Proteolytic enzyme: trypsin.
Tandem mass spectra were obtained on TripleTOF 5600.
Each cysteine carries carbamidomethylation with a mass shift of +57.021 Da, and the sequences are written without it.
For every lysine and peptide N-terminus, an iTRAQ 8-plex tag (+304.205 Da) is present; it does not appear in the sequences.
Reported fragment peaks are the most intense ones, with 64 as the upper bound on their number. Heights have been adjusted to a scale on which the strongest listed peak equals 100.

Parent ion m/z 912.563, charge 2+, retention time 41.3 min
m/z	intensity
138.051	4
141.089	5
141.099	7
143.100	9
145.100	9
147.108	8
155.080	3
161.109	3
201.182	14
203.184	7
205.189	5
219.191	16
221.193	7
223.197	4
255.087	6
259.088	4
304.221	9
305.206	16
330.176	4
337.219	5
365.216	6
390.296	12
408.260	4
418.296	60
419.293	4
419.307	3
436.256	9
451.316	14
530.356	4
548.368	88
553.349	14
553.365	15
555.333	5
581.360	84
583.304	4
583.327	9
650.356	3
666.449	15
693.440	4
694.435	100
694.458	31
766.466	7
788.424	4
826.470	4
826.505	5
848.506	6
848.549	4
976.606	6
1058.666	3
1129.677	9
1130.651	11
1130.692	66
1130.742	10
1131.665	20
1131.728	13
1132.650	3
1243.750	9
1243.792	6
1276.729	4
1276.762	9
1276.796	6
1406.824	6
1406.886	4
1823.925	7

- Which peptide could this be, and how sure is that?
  {"LYIPGPLAFPK": 0.99}

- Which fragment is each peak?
  451.316: y1
548.368: y2
766.466: y4
976.606: y6
1130.692: y8
1243.792: y9
1406.824: y10
418.296: b1
581.360: b2
694.435: b3
848.506: b5
1058.666: b7
1129.677: b8
1276.762: b9
530.356: y2-H2O
390.296: a1
553.365: a2
666.449: a3
155.080: internal PG
365.216: internal IPGP
436.256: internal PGPLA

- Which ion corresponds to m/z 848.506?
  m/z 848.506 is labelled b5, which refers to the first 5 residues (LYIPG), charge 1+.